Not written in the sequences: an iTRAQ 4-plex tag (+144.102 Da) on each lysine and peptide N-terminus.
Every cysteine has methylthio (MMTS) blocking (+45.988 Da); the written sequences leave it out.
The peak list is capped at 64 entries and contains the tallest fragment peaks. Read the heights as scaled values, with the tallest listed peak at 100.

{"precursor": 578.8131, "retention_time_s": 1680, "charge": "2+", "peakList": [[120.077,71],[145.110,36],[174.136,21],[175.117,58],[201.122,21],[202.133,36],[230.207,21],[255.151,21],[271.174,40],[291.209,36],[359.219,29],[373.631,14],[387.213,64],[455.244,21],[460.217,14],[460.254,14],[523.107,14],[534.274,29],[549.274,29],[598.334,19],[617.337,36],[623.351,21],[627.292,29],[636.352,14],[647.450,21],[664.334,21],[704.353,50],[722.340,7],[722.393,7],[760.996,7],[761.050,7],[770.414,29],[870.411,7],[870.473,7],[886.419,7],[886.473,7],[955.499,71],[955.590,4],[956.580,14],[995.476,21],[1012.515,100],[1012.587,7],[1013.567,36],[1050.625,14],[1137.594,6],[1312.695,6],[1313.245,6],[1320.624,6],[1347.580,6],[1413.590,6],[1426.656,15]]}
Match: GGQFTSFIR [0.90]
Modified residues: only the fixed ones; Molecular formula: C50[13C]3H81N14[15N]O14; Monoisotopic mass: 1155.6158 Da; Mass error: -3.6 ppm; Intensity explained: 40%; Source protein: FAS1 domain-containing protein (COLO4_27041, A0A1R3HT19); Residues: 43-51; Species: Corchorus olitorius; Observed mass: 1155.612 Da
Annotation:
145.110 → whole tag
174.136 → a1
175.117 → y1
202.133 → b1
271.174 → y2-NH3
359.219 → a3
387.213 → b3
534.274 → b4
623.351 → y5
704.353 → b6-H2O
770.414 → y6
955.499 → y8

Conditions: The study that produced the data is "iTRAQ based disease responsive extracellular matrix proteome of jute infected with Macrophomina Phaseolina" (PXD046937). The sample is from Corchorus olitorius. Sample details: run type: fraction series; material: seedling extracellular matrix; extract: CaCl2-extracted cell wall proteins; itraq mix: uninfected control (114), Macrophomina phaseolina infected 24 h (115), 48 h (116), 96 h (117); fraction: SCX fraction 2. Proteins were subjected to digestion with trypsin. MS used: TripleTOF 6600.